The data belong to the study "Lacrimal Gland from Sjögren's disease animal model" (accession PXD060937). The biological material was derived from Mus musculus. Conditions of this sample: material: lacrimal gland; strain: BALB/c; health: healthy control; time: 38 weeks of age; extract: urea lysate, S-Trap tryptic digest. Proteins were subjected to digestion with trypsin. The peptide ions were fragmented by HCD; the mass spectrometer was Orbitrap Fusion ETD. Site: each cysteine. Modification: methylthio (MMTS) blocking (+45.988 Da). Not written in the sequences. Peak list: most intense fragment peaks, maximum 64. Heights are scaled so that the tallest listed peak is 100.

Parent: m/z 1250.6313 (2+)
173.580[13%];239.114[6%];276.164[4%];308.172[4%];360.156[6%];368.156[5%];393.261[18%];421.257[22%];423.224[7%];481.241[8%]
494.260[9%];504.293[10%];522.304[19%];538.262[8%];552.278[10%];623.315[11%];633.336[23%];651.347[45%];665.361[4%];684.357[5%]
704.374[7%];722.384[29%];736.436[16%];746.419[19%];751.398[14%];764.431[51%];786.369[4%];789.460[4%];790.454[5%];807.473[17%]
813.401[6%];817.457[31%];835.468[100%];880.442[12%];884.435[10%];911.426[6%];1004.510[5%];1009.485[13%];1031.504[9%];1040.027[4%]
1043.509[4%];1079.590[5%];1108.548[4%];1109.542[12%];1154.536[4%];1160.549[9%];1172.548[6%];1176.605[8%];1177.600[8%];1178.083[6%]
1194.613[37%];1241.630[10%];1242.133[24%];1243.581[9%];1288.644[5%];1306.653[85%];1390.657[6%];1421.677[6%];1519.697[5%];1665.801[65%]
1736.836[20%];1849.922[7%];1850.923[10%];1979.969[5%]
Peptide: IGLHTELAPFDPTVEEKEAFEK
Conf.: 99%
Other possibilities: n/a
Chemical formula: C114H174N26O37; Error: -2.1 ppm; Share of listed intensity explained: 80%; Bonds covered: 13 of 21; Organism: Mus musculus; Neutral mass: 2499.248 Da
Marked peaks:
173.580[13%] = none;239.114[6%] = int HT;276.164[4%] = none;308.172[4%] = int GLH;360.156[6%] = int PFD;368.156[5%] = int HTE;393.261[18%] = a4;421.257[22%] = b4;423.224[7%] = y3;481.241[8%] = int LHTE
494.260[9%] = y4;504.293[10%] = b5-H2O;522.304[19%] = b5;538.262[8%] = none;552.278[10%] = none;623.315[11%] = none;633.336[23%] = b6-H2O;651.347[45%] = b6;665.361[4%] = none;684.357[5%] = int PTVEEK
704.374[7%] = none;722.384[29%] = none;736.436[16%] = a7;746.419[19%] = b7-H2O;751.398[14%] = y6;764.431[51%] = b7;786.369[4%] = none;789.460[4%] = none;790.454[5%] = none;807.473[17%] = a8
813.401[6%] = none;817.457[31%] = b8-H2O;835.468[100%] = b8;880.442[12%] = y7;884.435[10%] = none;911.426[6%] = none;1004.510[5%] = none;1009.485[13%] = y8;1031.504[9%] = y18-H2O^2;1040.027[4%] = none
1043.509[4%] = none;1079.590[5%] = b10;1108.548[4%] = y9;1109.542[12%] = none;1154.536[4%] = none;1160.549[9%] = none;1172.548[6%] = none;1176.605[8%] = b11-H2O;1177.600[8%] = b11-H2O+i;1178.083[6%] = none
1194.613[37%] = b11;1241.630[10%] = p-H2O^2;1242.133[24%] = p-H2O^2+i;1243.581[9%] = none;1288.644[5%] = y11-H2O;1306.653[85%] = y11;1390.657[6%] = none;1421.677[6%] = y12;1519.697[5%] = none;1665.801[65%] = y14
1736.836[20%] = y15;1849.922[7%] = y16;1850.923[10%] = y16+i;1979.969[5%] = none